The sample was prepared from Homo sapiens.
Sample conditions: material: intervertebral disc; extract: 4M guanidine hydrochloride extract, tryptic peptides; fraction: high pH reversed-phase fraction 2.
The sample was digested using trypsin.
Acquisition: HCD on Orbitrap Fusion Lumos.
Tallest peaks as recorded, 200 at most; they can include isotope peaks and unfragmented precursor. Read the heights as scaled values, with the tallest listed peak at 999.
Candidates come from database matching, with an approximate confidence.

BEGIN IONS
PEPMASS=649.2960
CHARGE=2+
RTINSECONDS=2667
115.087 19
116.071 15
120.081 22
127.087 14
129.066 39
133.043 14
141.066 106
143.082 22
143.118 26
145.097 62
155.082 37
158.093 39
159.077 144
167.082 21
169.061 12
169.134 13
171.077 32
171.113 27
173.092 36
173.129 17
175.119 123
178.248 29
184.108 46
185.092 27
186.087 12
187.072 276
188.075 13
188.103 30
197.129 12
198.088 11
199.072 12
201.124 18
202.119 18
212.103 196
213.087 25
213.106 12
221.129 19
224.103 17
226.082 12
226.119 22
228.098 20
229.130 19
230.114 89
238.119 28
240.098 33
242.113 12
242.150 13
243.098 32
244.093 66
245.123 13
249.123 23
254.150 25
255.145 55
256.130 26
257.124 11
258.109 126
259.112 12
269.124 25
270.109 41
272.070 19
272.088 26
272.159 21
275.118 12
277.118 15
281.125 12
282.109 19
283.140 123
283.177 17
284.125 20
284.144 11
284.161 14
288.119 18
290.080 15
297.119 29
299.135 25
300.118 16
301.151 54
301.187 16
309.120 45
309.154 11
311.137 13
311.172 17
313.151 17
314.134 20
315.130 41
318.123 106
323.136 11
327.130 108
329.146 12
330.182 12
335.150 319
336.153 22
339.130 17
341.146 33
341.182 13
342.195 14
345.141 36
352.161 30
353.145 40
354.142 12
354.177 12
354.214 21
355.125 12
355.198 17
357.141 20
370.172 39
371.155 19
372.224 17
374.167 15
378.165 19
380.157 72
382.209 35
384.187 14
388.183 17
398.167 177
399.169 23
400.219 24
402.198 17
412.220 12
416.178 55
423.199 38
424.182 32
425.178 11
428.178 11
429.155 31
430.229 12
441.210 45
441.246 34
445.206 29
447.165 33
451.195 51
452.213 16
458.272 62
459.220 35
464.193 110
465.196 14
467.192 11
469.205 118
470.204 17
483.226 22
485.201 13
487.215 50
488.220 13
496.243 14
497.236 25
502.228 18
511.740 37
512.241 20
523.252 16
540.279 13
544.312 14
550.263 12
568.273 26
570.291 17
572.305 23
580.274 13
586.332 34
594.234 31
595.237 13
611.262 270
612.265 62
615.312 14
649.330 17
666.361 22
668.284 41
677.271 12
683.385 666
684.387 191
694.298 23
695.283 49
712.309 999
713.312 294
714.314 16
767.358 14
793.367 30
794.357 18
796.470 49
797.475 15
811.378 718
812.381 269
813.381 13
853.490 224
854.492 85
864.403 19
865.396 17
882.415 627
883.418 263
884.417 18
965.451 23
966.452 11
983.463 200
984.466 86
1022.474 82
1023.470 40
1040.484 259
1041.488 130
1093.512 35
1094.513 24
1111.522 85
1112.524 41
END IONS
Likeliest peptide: ADAGTAVTFQ[Deamidated]C[Carbamidomethyl]R (0.99)
Precursor mass error: +0.5 ppm | Backbone bonds with an ion: 10 of 11 | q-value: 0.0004 | Organism: Homo sapiens | Measured neutral mass: 1296.577 Da | Residues the ladder does not order: A1-D2
Marked peaks: 120.081 is Imm-F, 129.066 is AG internal, 133.043 is Imm-C(cam), 143.118 is AV-CO internal, 145.097 is TA-CO internal, 155.082 is TA-H2O internal, 158.093 is y1-NH3, 159.077 is a2, 169.061 is b2-H2O, 171.113 is AV internal, 173.092 is TA internal, 173.129 is VT-CO internal, 175.119 is y1, 187.072 is b2, 188.075 is b2 13C, 201.124 is VT internal, 221.129 is TF-CO internal, 230.114 is a3, 240.098 is b3-H2O, 244.093 is DAG internal, 249.123 is TF internal, 254.150 is TAV-H2O internal, 258.109 is b3, 259.112 is b3 13C, 272.159 is TAV internal, 277.118 is FQ[Deamidated] internal, 290.080 is Q[Deamidated]C[Carbamidomethyl] internal, 297.119 is b4-H2O, 301.151 is AGTA internal, 315.130 is b4, 318.123 is y2-NH3, 335.150 is y2, 336.153 is y2 13C, 345.141 is DAGT internal, 378.165 is TFQ[Deamidated] internal, 388.183 is a5, 398.167 is b5-H2O, 399.169 is b5-H2O 13C, 416.178 is b5, 447.165 is y3-NH3, 459.220 is a6, 464.193 is y3, 465.196 is y3 13C, 469.205 is b6-H2O, 470.204 is b6-H2O 13C, 483.226 is y8-H2O²⁺, 487.215 is b6, 488.220 is b6 13C, 511.740 is y9-H2O²⁺, 512.241 is y9-H2O²⁺ 13C, 568.273 is b7-H2O, 594.234 is y4-NH3, 595.237 is y4-NH3 13C, 611.262 is y4, 612.265 is y4 13C, 694.298 is y5-H2O, 695.283 is y5-NH3, 712.309 is y5, 713.312 is y5 13C, 714.314 is y5 13C2, 793.367 is y6-H2O, 794.357 is y6-NH3, 811.378 is y6, 812.381 is y6 13C, 813.381 is y6 13C2, 864.403 is y7-H2O, 865.396 is y7-NH3, 882.415 is y7, 883.418 is y7 13C, 884.417 is y7 13C2, 965.451 is y8-H2O, 966.452 is y8-H2O 13C, 983.463 is y8, 984.466 is y8 13C, 1022.474 is y9-H2O, 1023.470 is y9-H2O 13C, 1040.484 is y9, 1041.488 is y9 13C, 1093.512 is y10-H2O, 1094.513 is y10-H2O 13C, 1111.522 is y10, 1112.524 is y10 13C